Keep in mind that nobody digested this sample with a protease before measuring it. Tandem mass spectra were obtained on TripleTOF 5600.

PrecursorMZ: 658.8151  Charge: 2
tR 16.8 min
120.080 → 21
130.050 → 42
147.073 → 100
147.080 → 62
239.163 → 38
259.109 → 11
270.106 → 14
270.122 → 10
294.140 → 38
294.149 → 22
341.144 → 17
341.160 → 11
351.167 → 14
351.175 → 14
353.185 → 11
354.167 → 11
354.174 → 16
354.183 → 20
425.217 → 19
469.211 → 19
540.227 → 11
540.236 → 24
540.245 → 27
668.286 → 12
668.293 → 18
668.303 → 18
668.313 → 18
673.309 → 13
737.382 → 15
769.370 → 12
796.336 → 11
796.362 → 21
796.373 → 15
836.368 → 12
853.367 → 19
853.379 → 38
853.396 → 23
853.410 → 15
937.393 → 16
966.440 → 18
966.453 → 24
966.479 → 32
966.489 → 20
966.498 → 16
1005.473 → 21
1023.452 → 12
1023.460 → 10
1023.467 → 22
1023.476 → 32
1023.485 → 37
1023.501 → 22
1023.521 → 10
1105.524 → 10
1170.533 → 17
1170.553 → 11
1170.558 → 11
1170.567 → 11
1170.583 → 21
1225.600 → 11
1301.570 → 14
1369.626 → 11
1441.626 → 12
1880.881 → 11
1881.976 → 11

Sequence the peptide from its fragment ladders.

The precursor at m/z 658.8151 with charge 2+ has a neutral mass of 1315.616 Da.

We read the b series from the N-terminus, starting from a proton (1.007):
b 270.106: +269.099 = a gap of unknown composition
b 341.144: +71.038 = A
b 469.211: +128.067 = Q
b 540.245: +71.034 = A
b 668.303: +128.058 = Q
b 796.362: +128.059 = Q
b 853.379: +57.017 = G
b 966.453: +113.074 = L/I
b 1023.485: +57.032 = G
b 1170.553: +147.068 = F
From the final b ion to the whole peptide (MH+ minus water): 128.06 = Q

Result: {269.099}AQAQQGLGFQ, incomplete where a mass is shown. Each L may be isoleucine.

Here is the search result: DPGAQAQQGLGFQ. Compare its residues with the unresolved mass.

DPG accounts for the 269.099 gap (calc. 269.101).
The whole peptide comes to 1315.616 Da, against 1315.616 measured.

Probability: 0.99
Peaks accounted for: 130.050 y1-NH3 | 853.379 b9 | 1023.485 b11 | 540.245 b6 | 966.453 b10 | 294.149 y2 | 120.080 immonium F | 796.362 b8 | 1005.473 b11-H2O | 425.217 int PGAQA | 469.211 b5 | 668.303 b7 | 341.144 b4 | 270.106 b3 | 351.167 y3 | 836.368 b9-NH3 | 1170.553 b12